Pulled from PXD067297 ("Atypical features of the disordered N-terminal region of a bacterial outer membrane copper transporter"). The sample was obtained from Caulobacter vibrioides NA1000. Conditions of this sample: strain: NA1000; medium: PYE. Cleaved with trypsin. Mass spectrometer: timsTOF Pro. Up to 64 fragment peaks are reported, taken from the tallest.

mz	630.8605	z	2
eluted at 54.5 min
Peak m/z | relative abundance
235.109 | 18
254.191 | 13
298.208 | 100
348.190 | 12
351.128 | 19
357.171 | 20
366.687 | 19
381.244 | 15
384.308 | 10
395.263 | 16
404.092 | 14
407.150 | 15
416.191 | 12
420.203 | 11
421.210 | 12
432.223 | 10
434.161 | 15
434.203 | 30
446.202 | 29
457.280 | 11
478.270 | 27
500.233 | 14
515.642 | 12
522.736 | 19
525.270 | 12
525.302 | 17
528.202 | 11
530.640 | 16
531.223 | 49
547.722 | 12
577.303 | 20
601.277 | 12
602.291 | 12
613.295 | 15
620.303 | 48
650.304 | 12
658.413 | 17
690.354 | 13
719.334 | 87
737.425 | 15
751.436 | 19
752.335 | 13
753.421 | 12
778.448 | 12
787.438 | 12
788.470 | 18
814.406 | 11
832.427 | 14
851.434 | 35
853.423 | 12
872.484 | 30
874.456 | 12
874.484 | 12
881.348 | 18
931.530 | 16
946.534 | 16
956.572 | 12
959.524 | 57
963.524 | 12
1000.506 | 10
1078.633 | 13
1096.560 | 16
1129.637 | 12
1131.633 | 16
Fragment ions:
- 963.524: y10
- 298.208: b3
- 872.484: b9
- 959.524: b10
- 1129.637: b12
- 832.427: y9-H2O
- 931.530: a10
Match: IALIPSGGYSVAI (low, 40%)